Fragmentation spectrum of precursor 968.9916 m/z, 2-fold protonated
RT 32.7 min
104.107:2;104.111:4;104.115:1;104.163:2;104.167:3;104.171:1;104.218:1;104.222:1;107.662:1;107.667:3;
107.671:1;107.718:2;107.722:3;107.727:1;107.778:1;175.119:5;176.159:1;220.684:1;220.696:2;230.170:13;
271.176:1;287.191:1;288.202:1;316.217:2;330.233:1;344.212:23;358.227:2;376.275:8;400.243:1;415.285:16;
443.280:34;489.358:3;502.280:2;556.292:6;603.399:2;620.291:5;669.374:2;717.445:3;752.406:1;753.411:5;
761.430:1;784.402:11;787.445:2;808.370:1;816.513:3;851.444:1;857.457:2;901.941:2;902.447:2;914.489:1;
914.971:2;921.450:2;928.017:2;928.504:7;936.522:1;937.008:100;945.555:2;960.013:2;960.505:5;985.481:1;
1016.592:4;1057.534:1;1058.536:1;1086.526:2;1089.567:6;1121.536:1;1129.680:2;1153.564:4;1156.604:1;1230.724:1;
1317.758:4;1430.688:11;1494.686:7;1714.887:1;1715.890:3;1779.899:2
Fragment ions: 175.119 -> y1 +R; 288.202 -> y2 +L; 851.444 -> y7; 1153.564 -> y10 +SNT; 1494.686 -> y13 +PED; 344.212 -> b1 +(tmt)-N; 443.280 -> b2 +V; 669.374 -> b4 +PE; 784.402 -> b5 +D; 985.481 -> b7 +SN; 1086.526 -> b8 +T; 271.176 -> y2-NH3; 787.445 -> y7-CH4SO; 1089.567 -> y10-CH4SO; 1430.688 -> y13-CH4SO; 316.217 -> a1; 415.285 -> a2; 1058.536 -> a8; 230.170 -> tag ion
Leading candidate: (tmt)-NVPEDSNTPTFAM(ox)LR
Confidence: 0.99
Chemical formula: C80[13C]4H134N21[15N]O28S
Theoretical neutral mass: 1935.9563 Da
Mass error: +6.4 ppm
Bonds covered: 8 of 14
Source protein: Glucose-6-phosphate 1-dehydrogenase (zwf, A0A6P1ZBF2)
Another precursor seems to contribute: (tmt)-GAM(ox)DSTIAEVNNLK(tmt) [z=2] - 358.227 -> b2; 376.275 -> y1; 489.358 -> y2; 603.399 -> y3; 620.291 -> b4; 717.445 -> y4; 808.370 -> b6; 816.513 -> y5; 921.450 -> b7; 945.555 -> y6; 1016.592 -> y7; 1121.536 -> b9; 1129.680 -> y8; 1230.724 -> y9; 1317.758 -> y10

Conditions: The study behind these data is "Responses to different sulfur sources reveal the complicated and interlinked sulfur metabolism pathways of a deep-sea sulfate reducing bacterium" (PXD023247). Species sampled: Oceanidesulfovibrio marinus. Sample details: run type: fraction series; strain: CS1; material: cells. The protein sample was treated with trypsin for digestion. Instrument: Q Exactive Plus, HCD.